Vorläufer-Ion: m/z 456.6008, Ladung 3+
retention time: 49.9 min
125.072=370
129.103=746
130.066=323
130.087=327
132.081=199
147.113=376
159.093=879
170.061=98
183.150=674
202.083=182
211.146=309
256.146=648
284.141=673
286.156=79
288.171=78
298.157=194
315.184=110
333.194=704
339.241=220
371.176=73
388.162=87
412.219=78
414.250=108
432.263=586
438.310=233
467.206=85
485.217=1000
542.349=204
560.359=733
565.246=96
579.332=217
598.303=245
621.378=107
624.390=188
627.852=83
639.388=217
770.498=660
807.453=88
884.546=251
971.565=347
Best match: LPWSNPLKVWK
Est. probability: 0.99
Elemental formula: C68H102N16O14 | Calculated monoisotopic mass: 1366.7761 Da | Protein: tRNA (guanine(6)-N(2))-methyltransferase THUMP3 (THUMPD3, Q9BV44) | Protein positions: 124-134 | Organism: Homo sapiens | Residues the ladder does not order: P6-L7
Matched peaks: 147.113 = y1; 333.194 = y2; 432.263 = y3; 560.359 = y4; 770.498 = y6; 884.546 = y7; 971.565 = y8; 579.332 = y9 2+; 627.852 = y10 2+; 211.146 = b2; 598.303 = b5; 129.103 = y1-H2O; 130.087 = y1-NH3; 315.184 = y2-H2O; 414.250 = y3-H2O; 542.349 = y4-H2O; 183.150 = a2; 202.083 = int(SN); 256.146 = int(PW-CO); 284.141 = int(PW); 286.156 = int(VW); 339.241 = int(PLK); 371.176 = int(PWS); 388.162 = int(WSN); 412.219 = int(SNPL); 438.310 = int(PLKV); 485.217 = int(PWSN); 624.390 = int(PLKVW); 159.093 = W immonium

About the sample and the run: The sample was prepared from Homo sapiens. The digesting enzyme was trypsin. Fragmentation used: HCD.